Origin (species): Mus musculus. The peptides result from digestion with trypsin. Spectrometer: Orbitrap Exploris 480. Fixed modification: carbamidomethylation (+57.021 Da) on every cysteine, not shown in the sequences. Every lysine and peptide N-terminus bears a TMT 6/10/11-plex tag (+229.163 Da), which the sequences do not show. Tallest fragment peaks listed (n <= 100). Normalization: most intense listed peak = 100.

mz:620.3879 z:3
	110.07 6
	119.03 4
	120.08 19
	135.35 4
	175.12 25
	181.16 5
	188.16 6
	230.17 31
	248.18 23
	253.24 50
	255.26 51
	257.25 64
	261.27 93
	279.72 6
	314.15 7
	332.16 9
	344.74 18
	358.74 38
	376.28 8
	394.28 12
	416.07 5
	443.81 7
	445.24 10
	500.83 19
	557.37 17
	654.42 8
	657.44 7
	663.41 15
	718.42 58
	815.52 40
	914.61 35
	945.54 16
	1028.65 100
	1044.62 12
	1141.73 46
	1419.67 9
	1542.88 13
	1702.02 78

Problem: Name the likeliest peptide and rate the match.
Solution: KQ(+0.98)VVNIPSFIVR
Reliability: very strong, 99%

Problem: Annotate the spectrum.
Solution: F immonium at 120.08 | y1 at 175.12 | whole tag at 230.17 | int(PSF-H2O) at 314.15 | int(PSF) at 332.16 | b2^2+ at 358.74 | int(IPSF) at 445.24 | b8-H2O^2+ at 654.42 | b8^2+ at 663.41 | y6 at 718.42 | b3 at 815.52 | b4 at 914.61 | y8 at 945.54 | b5 at 1028.65 | y9 at 1044.62 | b6 at 1141.73

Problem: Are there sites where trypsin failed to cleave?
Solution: The enzyme failed to cut after K1, giving a count of 1.

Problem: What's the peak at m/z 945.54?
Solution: The peak at m/z 945.54 is y8: the last 8 residues (NIPSFIVR), charge 1+.

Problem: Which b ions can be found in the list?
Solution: b2, b3, b4, b5, b6 and b8.

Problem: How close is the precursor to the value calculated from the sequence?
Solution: The theoretical value, m/z 620.3888, yields a relative error of -1.5 ppm.